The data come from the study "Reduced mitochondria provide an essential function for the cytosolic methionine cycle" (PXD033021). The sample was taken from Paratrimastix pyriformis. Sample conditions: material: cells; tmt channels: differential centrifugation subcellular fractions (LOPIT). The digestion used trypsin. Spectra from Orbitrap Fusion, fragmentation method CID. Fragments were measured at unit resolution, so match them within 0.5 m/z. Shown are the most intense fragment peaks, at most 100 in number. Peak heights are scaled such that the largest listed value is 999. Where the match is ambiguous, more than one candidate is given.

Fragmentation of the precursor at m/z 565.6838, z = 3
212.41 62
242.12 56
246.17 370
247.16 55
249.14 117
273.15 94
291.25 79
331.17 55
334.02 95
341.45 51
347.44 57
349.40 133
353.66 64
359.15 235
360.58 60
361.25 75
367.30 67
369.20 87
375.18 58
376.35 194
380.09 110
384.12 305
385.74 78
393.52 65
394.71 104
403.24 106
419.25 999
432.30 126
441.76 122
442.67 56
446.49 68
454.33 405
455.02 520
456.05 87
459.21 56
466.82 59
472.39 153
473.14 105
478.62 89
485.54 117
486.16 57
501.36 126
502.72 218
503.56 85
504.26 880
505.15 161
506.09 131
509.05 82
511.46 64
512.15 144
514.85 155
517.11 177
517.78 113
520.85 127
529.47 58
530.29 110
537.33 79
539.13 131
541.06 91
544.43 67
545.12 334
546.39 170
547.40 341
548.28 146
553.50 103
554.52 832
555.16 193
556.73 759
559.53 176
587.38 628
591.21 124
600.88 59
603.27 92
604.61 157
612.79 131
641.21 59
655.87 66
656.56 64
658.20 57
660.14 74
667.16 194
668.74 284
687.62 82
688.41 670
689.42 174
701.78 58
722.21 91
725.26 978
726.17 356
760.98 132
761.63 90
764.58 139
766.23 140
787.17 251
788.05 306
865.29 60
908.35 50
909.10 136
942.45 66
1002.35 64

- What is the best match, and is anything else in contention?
  * (+229.16)-GIPGLVAAVTDILAR (secure, 99%)

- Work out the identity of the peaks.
  419.25 b7++, 725.26 b13++, 504.26 b9++, 688.41 y6+, 587.38 y5+, 455.02 b8++, 454.33 y4-H2O+, 246.17 y2+, 359.15 y3+, 555.16 b10++, 689.42 y6+ 13C, 514.85 y10++, 472.39 y4+, 760.98 b14++

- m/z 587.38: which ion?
  Ion: y5+. m/z: 587.38. Corresponds to the last 5 residues (DILAR), charge 1+.

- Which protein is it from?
  Importin subunit alpha-1a (PAPYR_1830, A0ABQ8UVE2), residues 1282 to 1296.

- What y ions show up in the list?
  y2, y3, y4, y5, y6 and y10.

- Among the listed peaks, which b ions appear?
  b7, b8, b9, b10, b13 and b14.